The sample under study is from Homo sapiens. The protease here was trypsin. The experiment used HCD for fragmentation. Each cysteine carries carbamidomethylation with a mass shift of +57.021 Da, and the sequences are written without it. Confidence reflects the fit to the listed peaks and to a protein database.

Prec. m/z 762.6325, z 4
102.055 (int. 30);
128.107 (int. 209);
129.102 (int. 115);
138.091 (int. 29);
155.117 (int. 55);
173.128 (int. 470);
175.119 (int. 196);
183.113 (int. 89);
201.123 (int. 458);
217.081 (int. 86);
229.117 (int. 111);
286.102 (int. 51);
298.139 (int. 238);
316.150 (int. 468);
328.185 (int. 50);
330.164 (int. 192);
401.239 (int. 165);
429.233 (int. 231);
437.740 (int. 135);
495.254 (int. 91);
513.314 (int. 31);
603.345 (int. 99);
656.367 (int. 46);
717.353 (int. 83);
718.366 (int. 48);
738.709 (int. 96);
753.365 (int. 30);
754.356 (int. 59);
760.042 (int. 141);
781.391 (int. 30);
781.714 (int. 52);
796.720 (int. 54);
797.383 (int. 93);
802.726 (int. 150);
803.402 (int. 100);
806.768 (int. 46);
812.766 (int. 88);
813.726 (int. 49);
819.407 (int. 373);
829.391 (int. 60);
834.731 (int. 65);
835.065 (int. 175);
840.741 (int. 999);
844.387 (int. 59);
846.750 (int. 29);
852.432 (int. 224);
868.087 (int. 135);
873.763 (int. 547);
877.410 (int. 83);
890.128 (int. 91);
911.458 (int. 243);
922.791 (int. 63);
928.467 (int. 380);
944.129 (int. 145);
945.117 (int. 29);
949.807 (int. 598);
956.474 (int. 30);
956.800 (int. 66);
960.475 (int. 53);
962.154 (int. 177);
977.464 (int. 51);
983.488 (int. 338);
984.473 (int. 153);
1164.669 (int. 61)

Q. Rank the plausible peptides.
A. VTDLVNQQQTLEEKM(ox)REDRDSLVER
Certainty: 99%

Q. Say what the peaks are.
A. E immonium at 102.055, a2 at 173.128, y1 at 175.119, b2-H2O at 183.113, b2 at 201.123, int. TD at 217.081, int. DL at 229.117, b3-H2O at 298.139, b3 at 316.150, int. DLV at 328.185, int. TDL at 330.164, a4 at 401.239, b4 at 429.233, y7²⁺ at 437.740, y8²⁺ at 495.254, y5 at 603.345, y17³⁺ at 717.353, y6 at 718.366, y18³⁺ at 760.042, y19³⁺ at 802.726, y20³⁺ at 840.741, y21³⁺ at 873.763, y22³⁺ at 911.458, y23³⁺ at 949.807, b16-H2O²⁺ at 956.474, y24³⁺ at 983.488

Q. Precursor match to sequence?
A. The expected m/z is 762.6320, making the error +0.6 ppm.

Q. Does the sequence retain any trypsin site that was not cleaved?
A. Yes; the enzyme missed 3, after K14, R16 and R19.

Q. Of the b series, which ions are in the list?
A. b2, b3 and b4.

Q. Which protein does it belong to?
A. Outer dense fiber protein 2 (ODF2, Q5BJF6), residues 469 to 493.